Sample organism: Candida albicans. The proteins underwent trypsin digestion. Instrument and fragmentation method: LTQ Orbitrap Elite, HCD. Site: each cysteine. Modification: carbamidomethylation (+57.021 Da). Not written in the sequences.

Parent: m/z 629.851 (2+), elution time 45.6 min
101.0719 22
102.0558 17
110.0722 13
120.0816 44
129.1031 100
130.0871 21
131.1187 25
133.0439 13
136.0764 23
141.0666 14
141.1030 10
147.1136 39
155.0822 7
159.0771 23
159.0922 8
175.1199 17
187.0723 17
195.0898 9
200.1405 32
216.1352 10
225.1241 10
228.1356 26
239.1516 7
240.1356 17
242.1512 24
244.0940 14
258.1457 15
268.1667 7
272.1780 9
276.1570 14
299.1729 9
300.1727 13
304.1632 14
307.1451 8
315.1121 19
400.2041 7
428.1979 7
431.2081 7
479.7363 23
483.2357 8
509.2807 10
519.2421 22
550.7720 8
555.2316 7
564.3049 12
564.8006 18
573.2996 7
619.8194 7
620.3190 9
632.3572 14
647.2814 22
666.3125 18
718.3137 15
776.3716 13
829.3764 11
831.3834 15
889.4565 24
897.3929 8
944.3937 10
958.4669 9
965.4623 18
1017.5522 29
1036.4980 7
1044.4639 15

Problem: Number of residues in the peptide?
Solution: 10 residues.

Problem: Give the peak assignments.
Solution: {"129.1031": "y1-H2O+", "147.1136": "y1+", "1017.5522": "y8+", "242.1512": "b2+", "889.4565": "y7+", "101.0719": "Q immonium", "130.0871": "y1-NH3+", "564.8006": "y9-NH3++", "102.0558": "E immonium", "258.1457": "y2-H2O+", "276.1570": "y2+", "776.3716": "y6+", "564.3049": "y9-H2O++", "225.1241": "b2-NH3+", "509.2807": "y8++"}

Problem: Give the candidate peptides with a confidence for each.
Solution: IQKLEEELEK
Probability correct: 99%